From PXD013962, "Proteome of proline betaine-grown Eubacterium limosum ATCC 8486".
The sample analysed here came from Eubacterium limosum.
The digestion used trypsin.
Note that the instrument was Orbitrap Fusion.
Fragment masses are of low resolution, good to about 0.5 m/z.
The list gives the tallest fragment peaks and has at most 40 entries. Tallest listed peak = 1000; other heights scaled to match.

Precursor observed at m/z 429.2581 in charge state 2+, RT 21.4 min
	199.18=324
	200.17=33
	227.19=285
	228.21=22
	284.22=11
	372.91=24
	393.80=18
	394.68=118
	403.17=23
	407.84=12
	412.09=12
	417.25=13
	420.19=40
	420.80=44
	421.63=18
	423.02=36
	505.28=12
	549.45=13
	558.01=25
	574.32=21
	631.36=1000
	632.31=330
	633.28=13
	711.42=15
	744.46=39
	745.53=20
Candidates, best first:
1) LLGGELQK (prob. 0.99)
Chemical formula: C38H68N10O12 | Precursor mass error: -0.2 ppm | Matched intensity: 84% | Bond coverage: 4 of 7 | Protein: Signal recognition particle protein (ffh, A0AAC9W485) | Residues: 86-93 | Observed mass: 856.502 Da | Order not shown by the fragments: G4-Q7
Fragment annotation: 631.36: y6+, 632.31: y6+ M+1, 199.18: a2+, 227.19: b2+, 420.19: prec-H2O++, 744.46: y7+, 372.91: y7++, 574.32: y5+, 745.53: y7+ M+1, 711.42: b7+, 284.22: b3+